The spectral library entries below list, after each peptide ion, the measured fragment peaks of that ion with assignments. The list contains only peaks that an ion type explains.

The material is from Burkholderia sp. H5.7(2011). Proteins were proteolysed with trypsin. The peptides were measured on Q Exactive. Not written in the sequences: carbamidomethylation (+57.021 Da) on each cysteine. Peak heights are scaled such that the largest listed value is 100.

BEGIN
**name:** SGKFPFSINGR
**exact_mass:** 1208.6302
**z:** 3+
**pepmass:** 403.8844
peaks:
84.08=13 [immonium K-17]
86.10=68 [immonium L/I]
87.06=3 [immonium N]
112.09=5 [immonium R-17]
117.07=4 [a2]
120.08=100 [immonium F]
145.06=4 [b2]
158.09=7 [y1-17]
173.13=24 [internal SI-28]
175.12=23 [y1]
186.12=7 [internal GK]
201.12=6 [internal SI]
215.11=6 [y2-17]
228.13=2 [internal IN]
232.14=12 [y2]
259.14=4 [b5^2]
273.16=12 [b3]
329.16=19 [y3-17]
332.16=5 [internal PFS]
333.19=4 [internal GKF]
346.18=94 [y3]
395.71=2 [y7^2]
402.21=18 [b4-18]
420.22=49 [b4]
442.24=2 [y4-17]
459.27=41 [y4]
479.23=2 [internal FPFS]
499.27=4 [b5-18]
517.28=27 [b5]
528.29=5 [y5-18]
529.28=5 [y5-17]
546.30=96 [y5]
636.35=4 [a6]
664.34=8 [b6]
693.37=11 [y6]
733.37=5 [b7-18]
751.37=8 [b7]
790.42=9 [y7]
END
Chance of being right: 0.99

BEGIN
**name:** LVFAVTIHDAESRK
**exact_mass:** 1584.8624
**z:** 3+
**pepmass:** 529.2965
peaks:
110.07=16 [immonium H]
120.08=31 [immonium F]
129.10=27 [y1-18]
130.09=6 [y1-17]
143.12=7 [internal AV-28]
147.11=11 [y1]
159.08=10 [internal DA-28]
171.11=5 [internal AV]
173.13=4 [internal VT-28]
185.17=100 [a2]
187.07=8 [internal DA]
187.14=18 [internal TI-28]
191.12=8 [internal FA-28]
201.12=6 [internal VT]
213.16=32 [b2]
215.14=5 [internal TI]
219.11=22 [internal FA]
318.18=9 [internal VFA]
390.25=10 [y3]
419.23=8 [internal FAVT]
421.71=25 [y7^2]
519.29=4 [y4]
578.31=21 [y10^2]
590.33=15 [y5]
613.83=22 [y11^2]
678.35=4 [y12-18^2]
678.86=4 [y12-18^2 isotope]
687.36=56 [y12^2]
705.36=23 [y6]
736.90=7 [y13^2]
842.41=47 [y7]
955.49=14 [y8]
1056.55=17 [y9]
1155.61=5 [y10]
END
Chance of being right: 0.99

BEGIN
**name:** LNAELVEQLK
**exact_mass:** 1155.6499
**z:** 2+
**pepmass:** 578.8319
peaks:
84.04=3 [immonium E-18]
84.08=17 [immonium K-17]
86.10=100 [immonium L/I]
87.06=3 [immonium N]
101.07=3 [immonium Q]
102.05=3 [immonium E]
129.10=22 [y1-18]
130.09=9 [y1-17]
147.11=12 [y1]
158.09=8 [internal NA-28]
186.09=13 [internal NA]
200.14=9 [a2]
201.09=7 [internal AE]
211.11=20 [b2-17]
213.16=3 [internal LV]
228.13=49 [b2]
258.11=7 [internal EQ]
260.20=4 [y2]
282.14=3 [b3-17]
299.17=11 [b3]
314.17=4 [internal AEL]
315.13=4 [internal NAE]
357.17=4 [internal VEQ]
370.24=3 [y3-18]
371.23=3 [y3-17]
388.26=9 [y3]
411.19=10 [b4-17]
428.21=8 [b4]
470.26=7 [internal LVEQ]
499.29=4 [y4-18]
517.30=22 [y4]
616.37=28 [y5]
729.45=38 [y6]
858.49=16 [y7]
929.53=27 [y8]
1043.56=12 [y9]
END
Chance of being right: 0.99